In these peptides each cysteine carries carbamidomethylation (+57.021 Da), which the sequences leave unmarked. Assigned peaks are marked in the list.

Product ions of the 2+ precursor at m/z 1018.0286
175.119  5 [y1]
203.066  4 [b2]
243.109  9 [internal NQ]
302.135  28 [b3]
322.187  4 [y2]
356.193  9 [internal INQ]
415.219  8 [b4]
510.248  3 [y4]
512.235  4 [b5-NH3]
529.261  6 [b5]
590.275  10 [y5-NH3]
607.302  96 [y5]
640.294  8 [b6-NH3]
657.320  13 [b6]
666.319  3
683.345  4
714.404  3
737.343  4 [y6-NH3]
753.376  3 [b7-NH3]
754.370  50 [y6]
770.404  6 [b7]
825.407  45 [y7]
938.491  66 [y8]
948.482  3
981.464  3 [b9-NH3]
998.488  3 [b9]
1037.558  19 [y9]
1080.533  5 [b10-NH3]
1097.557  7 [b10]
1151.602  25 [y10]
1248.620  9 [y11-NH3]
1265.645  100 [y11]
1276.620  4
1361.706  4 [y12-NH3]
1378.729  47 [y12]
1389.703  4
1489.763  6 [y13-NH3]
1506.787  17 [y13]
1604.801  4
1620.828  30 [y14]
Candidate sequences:
  SDVINQINNVLAFPGMFR [0.99]
Modifications: none | Formula: C91H143N25O26S | Intensity explained: 96% | Cleavages seen: 15 of 17 | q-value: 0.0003 | Measured neutral mass: 2034.043 Da

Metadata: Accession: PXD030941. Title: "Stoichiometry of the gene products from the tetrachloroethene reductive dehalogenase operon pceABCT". Protease for the digest: trypsin. Instrument used: Orbitrap Exploris 480.